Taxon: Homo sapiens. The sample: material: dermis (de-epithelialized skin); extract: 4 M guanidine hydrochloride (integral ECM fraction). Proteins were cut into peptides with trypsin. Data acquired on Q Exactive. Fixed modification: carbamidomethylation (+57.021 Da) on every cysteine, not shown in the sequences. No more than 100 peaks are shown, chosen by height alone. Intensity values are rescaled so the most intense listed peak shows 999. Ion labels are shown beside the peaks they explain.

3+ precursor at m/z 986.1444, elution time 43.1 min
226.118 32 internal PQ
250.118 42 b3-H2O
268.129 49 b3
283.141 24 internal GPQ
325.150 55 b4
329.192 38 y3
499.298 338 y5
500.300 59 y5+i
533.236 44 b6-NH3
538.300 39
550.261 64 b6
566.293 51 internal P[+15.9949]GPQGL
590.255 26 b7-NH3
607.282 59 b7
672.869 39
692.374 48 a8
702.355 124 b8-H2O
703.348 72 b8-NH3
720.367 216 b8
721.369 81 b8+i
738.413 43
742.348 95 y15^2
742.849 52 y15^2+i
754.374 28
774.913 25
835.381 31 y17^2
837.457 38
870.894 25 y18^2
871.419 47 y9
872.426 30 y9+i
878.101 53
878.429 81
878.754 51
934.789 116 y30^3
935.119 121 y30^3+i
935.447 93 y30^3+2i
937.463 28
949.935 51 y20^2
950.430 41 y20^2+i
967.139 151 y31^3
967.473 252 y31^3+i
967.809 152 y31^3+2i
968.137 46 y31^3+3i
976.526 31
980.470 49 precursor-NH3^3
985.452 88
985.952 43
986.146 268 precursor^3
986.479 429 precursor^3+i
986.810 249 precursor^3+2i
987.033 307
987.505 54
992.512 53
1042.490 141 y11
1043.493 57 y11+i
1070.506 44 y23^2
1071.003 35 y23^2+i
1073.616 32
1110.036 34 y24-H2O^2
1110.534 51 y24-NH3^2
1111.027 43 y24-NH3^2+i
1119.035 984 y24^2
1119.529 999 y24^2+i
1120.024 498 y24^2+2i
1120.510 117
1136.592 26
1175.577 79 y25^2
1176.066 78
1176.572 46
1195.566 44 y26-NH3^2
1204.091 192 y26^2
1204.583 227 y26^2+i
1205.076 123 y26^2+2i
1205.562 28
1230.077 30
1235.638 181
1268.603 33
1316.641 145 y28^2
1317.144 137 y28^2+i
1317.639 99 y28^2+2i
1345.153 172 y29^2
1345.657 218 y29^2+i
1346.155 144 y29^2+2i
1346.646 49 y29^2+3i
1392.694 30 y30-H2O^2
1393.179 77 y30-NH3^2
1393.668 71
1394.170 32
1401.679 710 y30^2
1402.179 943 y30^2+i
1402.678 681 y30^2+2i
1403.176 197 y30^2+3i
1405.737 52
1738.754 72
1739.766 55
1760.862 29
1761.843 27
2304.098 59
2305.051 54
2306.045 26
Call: GPP[+15.9949]GPQGLPGLAGTAGEP[+15.9949]GRDGNP[+15.9949]GSDGLPGR - 75%
Precursor neutral mass: 2955.411 Da